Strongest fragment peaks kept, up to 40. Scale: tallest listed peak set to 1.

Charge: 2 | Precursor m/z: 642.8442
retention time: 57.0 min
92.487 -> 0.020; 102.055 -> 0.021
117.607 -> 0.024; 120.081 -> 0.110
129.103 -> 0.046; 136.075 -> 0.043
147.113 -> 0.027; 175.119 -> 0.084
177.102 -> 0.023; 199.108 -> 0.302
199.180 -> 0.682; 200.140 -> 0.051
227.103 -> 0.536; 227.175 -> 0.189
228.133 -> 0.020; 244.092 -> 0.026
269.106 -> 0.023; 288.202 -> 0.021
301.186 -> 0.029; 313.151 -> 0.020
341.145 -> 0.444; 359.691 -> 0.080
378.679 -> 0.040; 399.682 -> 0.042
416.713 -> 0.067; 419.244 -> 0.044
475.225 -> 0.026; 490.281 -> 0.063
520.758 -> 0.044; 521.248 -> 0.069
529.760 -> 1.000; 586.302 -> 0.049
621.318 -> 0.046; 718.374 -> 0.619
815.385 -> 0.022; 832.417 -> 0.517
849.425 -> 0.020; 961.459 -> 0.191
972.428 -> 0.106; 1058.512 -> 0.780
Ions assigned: 102.055 -> immonium E, 175.119 -> y(1), 199.108 -> int. PE-CO, 199.180 -> a(2), 227.103 -> int. PE, 227.175 -> b(2), 244.092 -> int. EN, 288.202 -> y(2), 341.145 -> int. PEN, 359.691 -> y(6)^2, 416.713 -> y(7)^2, 419.244 -> y(3), 490.281 -> y(4), 520.758 -> y(9)-H2O^2, 521.248 -> y(9)-NH3^2, 529.760 -> y(9)^2, 586.302 -> y(10)^2, 621.318 -> y(5), 718.374 -> y(6), 815.385 -> y(7)-NH3, 832.417 -> y(7), 849.425 -> b(8)-NH3, 961.459 -> y(8), 1058.512 -> y(9)
Candidate peptides:
- IIPENPMAMLR (high)
Modifications: none
Chemical formula: C56H97N15O15S2
Calculated mass: 1283.6730 Da
Intensity explained: 90%
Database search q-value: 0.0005
Protein: Uncharacterized protein (PSYICH_LOCUS10658, A0A9P0GFW2)
Protein positions: 140-150
Taxon: Psylliodes chrysocephalus
Order not fixed by the main ion series: none

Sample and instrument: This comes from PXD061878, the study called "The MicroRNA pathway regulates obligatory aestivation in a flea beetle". The sample was prepared from Psylliodes chrysocephalus. Sample details: material: whole body, adult females (pool of 4). The proteins were cleaved with trypsin. Spectra were recorded on Q Exactive using HCD fragmentation.